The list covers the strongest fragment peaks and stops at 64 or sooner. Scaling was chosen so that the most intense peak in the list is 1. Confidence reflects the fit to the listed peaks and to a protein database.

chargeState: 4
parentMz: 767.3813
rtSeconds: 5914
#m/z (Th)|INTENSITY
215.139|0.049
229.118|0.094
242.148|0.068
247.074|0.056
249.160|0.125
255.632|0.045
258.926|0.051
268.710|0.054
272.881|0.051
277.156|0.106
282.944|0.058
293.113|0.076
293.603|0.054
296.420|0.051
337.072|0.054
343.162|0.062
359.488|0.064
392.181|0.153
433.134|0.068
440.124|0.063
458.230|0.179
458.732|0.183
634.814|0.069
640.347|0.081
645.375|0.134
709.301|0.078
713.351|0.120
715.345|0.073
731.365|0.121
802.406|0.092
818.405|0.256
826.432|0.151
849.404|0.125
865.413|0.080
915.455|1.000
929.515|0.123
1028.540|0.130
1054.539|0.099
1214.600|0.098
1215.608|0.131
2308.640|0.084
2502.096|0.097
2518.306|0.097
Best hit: LQEINDLVEYIYLDMGELPSNEELAR
Confidence: probable
Competing matches: none
Modified residues: none
Precursor error: +1.9 ppm
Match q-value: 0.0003
Observed mass: 3065.496 Da
Order not fixed by the main ion series: L1-Q2, E3-D6, V8-E9, Y10-M15, G16-E17, N21-R26
What each peak is: 731.365: y6 | 818.405: y7 | 915.455: y8 | 458.230: y8^2 | 1028.540: y9 | 1214.600: y11 | 242.148: b2 | 713.351: b6 | 826.432: b7 | 1054.539: b9 | 229.118: internal DL | 247.074: internal DM | 249.160: internal YI-CO | 277.156: internal YI | 293.113: internal EY | 343.162: internal IND | 392.181: internal VEY | 458.732: y8^2 M+1 | 1215.608: y11 M+1

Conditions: Proteins were subjected to digestion with trypsin. Peptides were fragmented with HCD.